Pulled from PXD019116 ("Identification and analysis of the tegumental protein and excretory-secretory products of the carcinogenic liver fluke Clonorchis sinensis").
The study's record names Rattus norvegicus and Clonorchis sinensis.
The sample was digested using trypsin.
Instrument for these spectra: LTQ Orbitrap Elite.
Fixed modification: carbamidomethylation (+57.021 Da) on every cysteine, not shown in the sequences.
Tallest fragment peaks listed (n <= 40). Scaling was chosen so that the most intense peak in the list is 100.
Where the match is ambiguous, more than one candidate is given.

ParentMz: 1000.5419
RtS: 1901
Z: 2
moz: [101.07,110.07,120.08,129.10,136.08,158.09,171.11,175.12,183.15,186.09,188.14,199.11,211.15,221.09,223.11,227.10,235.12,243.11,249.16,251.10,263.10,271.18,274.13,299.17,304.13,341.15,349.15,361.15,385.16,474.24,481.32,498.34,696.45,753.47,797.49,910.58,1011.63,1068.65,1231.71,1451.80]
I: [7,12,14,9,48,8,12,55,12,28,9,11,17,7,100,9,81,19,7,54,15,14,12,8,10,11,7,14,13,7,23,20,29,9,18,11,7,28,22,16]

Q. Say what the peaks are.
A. 101.07 imm. Q, 136.08 imm. Y, 158.09 y1-NH3, 171.11 int. IG, 175.12 y1, 183.15 int. PI-CO, 186.09 int. GQ, 199.11 int. TP, 211.15 int. PI, 221.09 int. GY, 223.11 a2, 243.11 int. GQG, 251.10 b2, 271.18 y2-NH3, 299.17 int. IGQ, 349.15 int. QGY, 481.32 y4-NH3, 498.34 y4, 696.45 y6, 797.49 y7, 910.58 y8, 1011.63 y9, 1068.65 y10, 1231.71 y11, 1451.80 y13

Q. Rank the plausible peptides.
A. SYIGQGYYGTITPTPIIR, 0.99

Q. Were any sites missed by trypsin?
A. No, none.

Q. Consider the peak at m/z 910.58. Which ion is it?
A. m/z 910.58 is identified as y8, representing the last 8 residues (ITPTPIIR), charge 1+.

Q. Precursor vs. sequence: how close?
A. The expected m/z is 1000.5280, making the error +13.9 ppm.

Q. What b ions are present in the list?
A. b2.